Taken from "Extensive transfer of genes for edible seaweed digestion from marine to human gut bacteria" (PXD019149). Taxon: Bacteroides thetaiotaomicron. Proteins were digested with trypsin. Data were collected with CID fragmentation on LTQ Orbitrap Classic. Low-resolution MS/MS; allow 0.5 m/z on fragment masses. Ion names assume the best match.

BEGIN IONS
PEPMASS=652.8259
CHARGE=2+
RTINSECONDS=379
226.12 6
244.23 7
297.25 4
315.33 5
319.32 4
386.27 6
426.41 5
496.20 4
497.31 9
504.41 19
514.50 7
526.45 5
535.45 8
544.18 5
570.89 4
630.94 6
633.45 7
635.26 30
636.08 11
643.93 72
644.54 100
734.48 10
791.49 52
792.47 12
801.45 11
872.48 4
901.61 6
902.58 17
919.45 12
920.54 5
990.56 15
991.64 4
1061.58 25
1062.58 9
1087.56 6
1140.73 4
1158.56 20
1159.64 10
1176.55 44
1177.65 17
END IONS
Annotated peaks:
m/z 643.93: precursor-H2O++
m/z 791.49: y8
m/z 1176.55: y12
m/z 1061.58: y11
m/z 1158.56: b12
m/z 504.41: y5
m/z 1177.65: y12 iso1
m/z 902.58: y9-NH3
m/z 990.56: y10
m/z 919.45: y9
m/z 792.47: y8 iso1
m/z 801.45: b8
m/z 734.48: y7
m/z 1062.58: y11 iso1
m/z 497.31: b5-NH3
m/z 535.45: b11-H2O++
m/z 244.23: b2
m/z 633.45: y6
m/z 514.50: b5
m/z 386.27: b4
m/z 1087.56: b11
m/z 226.12: b2-H2O
m/z 901.61: y9-H2O
m/z 315.33: b3
m/z 920.54: y9 iso1
m/z 1140.73: b12-H2O
m/z 319.32: y3
m/z 297.25: b3-H2O
m/z 991.64: y10 iso1
m/z 872.48: b9
Possible sequences:
#1 KDAAQGTEANTAK, probability 99%
Molecular formula: C52H89N17O22
Calculated mass: 1303.6368 Da
Error: +0.3 ppm
Matched intensity: 70%